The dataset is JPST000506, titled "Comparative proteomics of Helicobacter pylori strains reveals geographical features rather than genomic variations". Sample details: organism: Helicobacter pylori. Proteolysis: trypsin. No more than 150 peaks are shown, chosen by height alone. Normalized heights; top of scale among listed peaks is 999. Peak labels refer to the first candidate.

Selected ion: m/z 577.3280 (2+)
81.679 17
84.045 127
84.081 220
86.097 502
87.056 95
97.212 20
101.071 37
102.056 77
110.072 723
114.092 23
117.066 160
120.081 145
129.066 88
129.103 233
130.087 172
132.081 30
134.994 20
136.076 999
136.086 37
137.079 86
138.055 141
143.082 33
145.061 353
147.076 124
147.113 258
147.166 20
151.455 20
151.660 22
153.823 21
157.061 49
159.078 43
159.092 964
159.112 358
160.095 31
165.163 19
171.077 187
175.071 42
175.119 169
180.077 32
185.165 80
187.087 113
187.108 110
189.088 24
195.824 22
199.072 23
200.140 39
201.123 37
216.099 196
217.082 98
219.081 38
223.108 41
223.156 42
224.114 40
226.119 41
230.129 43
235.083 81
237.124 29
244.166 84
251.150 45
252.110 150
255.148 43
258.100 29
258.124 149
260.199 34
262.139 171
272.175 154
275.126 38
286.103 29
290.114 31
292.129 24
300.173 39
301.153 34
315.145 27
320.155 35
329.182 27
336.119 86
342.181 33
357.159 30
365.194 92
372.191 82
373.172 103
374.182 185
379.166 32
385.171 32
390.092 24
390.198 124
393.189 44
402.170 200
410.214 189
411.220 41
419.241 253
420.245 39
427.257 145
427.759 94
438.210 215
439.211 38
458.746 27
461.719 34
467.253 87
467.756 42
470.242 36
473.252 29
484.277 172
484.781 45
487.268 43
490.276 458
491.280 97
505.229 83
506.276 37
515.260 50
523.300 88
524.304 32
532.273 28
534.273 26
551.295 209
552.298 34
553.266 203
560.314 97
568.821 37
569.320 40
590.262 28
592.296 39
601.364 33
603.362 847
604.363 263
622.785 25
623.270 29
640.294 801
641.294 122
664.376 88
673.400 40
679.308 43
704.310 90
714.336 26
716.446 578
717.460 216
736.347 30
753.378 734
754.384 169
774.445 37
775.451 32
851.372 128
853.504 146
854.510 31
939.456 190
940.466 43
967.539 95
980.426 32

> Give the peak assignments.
{"603.362": "y5", "110.072": "immonium H", "716.446": "y6", "86.097": "immonium L/I", "490.276": "y4", "159.112": "a2", "604.363": "y5 M+1", "419.241": "y3", "438.210": "b4", "551.295": "b5", "410.214": "a4", "484.277": "y8++", "175.119": "y1", "853.504": "y7", "120.081": "immonium F", "427.257": "y7++", "187.108": "b2", "491.280": "y4 M+1", "87.056": "immonium N", "967.539": "y8", "427.759": "y7++ M+1", "365.194": "NHL internal", "523.300": "a5", "664.376": "b6", "484.781": "y8++ M+1", "411.220": "a4 M+1", "420.245": "y3 M+1", "439.211": "b4 M+1", "552.298": "b5 M+1", "301.153": "b3", "524.304": "a5 M+1", "854.510": "y7 M+1", "473.252": "y4-NH3", "534.273": "b5-NH3"}

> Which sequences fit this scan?
SVNHLIAPFR [confident]
Probably co-isolated: SGAWLSYQDK (2+, m/z 577.78): b2 145.061, y1 147.113, b3 216.099, y2 262.139, y3 390.198, b5 515.260, y5 640.294, y6 753.378, y7 939.456